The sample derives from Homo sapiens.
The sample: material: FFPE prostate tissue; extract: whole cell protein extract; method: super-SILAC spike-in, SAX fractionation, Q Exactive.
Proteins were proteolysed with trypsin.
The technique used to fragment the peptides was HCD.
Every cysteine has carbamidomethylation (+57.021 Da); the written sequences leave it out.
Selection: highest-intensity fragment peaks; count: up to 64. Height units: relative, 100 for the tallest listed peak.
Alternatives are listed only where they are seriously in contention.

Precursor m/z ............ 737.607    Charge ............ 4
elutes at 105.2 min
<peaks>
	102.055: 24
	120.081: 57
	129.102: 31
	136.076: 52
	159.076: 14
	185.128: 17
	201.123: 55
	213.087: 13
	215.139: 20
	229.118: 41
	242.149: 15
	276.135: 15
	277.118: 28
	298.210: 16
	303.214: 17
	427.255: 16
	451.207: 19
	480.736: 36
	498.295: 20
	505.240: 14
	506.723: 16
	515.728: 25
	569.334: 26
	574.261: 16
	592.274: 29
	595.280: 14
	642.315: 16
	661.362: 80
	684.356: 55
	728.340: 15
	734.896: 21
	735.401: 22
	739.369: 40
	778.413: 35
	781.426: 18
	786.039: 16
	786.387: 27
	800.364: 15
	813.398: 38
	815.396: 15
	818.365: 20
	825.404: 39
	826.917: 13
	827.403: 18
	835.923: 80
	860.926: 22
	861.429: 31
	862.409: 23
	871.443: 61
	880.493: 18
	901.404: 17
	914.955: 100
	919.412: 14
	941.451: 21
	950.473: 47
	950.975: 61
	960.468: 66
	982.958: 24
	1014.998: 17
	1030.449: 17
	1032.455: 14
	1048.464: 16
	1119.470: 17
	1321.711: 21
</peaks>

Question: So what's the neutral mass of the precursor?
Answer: 2946.399 Da, i.e. (m/z − 1.00728) × 4.

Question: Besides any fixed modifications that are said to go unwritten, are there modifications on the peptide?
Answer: No reportable modification.

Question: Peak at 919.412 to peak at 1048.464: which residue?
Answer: The spacing comes out at 129.052. That corresponds to glutamate (E), residue mass 129.043.

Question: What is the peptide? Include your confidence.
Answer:
#1 QFTQSPETEASADSFPDTKVTYVDRK | 0.99

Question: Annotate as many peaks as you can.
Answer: y2 at 303.214; y6 at 781.426; y7 at 880.493; y11 at 1321.711; y11++ at 661.362; y12++ at 734.896; y13++ at 778.413; y14++ at 835.923; y15++ at 871.443; y16++ at 914.955; y17++ at 950.473; y18++ at 1014.998; y21+++ at 786.039; b2 at 276.135; b4 at 505.240; b5 at 592.274; b7 at 818.365; b8 at 919.412; b9 at 1048.464; y1-H2O at 129.102; y14-H2O++ at 826.917; y14-NH3++ at 827.403; b5-H2O at 574.261; b7-H2O at 800.364; b8-H2O at 901.404; b9-H2O at 1030.449; int AS at 159.076; int VT at 201.123; int PD at 213.087; Imm-E at 102.055; Imm-F at 120.081; Imm-Y at 136.076; y12++ isotope at 735.401; y17++ isotope at 950.975

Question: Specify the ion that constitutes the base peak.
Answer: m/z 914.955 corresponds to y16++, i.e. the last 16 residues (SADSFPDTKVTYVDRK), charge 2+.